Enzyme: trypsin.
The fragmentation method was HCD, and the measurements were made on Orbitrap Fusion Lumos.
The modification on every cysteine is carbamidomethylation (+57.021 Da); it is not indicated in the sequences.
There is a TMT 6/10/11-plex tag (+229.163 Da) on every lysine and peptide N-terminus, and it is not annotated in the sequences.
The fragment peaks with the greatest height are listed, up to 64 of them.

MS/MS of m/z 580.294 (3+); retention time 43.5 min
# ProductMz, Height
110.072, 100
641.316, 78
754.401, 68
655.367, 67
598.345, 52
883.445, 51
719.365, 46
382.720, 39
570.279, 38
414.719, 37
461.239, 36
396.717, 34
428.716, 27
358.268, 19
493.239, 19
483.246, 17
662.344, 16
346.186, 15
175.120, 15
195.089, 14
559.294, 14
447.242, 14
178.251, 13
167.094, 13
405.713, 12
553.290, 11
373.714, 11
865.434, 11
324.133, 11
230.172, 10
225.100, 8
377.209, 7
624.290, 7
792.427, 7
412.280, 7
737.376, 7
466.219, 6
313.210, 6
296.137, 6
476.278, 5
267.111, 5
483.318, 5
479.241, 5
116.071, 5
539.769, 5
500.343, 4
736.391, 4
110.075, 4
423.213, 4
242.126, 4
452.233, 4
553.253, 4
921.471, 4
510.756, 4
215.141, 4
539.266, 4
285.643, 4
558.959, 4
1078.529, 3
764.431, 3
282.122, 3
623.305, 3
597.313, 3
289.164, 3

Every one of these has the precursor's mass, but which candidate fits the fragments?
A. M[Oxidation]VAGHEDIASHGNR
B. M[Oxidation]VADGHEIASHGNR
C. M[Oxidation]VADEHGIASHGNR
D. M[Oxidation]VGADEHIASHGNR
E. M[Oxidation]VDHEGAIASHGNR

Candidate B. Matched b and y ions by option: 12 for A, 18 for B, 14 for C, 14 for D and 12 for E.

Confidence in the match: very strong, 99%
Annotation:
ion	m/z
immonium H	110.072
y6	641.316
y7	754.401
b5-CH4SO	655.367
b4-CH4SO	598.345
y8	883.445
b5	719.365
y5	570.279
b6(2+)	428.716
b7(2+)	493.239
y4	483.246
b4	662.344
y3	346.186
y1	175.120
internal GH	195.089
internal GH-CO	167.094
y8-H2O	865.434
internal GHE	324.133
cleaved tag	230.172
internal SH	225.100
b1	377.209
y6-NH3	624.290
b6-CH4SO	792.427
b2-CH4SO	412.280
y7-NH3	737.376
y4-NH3	466.219
internal ASH	296.137
b2	476.278
internal HE	267.111
b3-CH4SO	483.318
y10(2+)+i	539.769
y7-H2O	736.391
y4(2+)	242.126
y5-NH3	553.253
b7-CH4SO	921.471
y9(2+)	510.756
y10(2+)	539.266
y5(2+)	285.643
precursor-CH4SO(3+)	558.959
internal SHG	282.122
y6-H2O	623.305
y2	289.164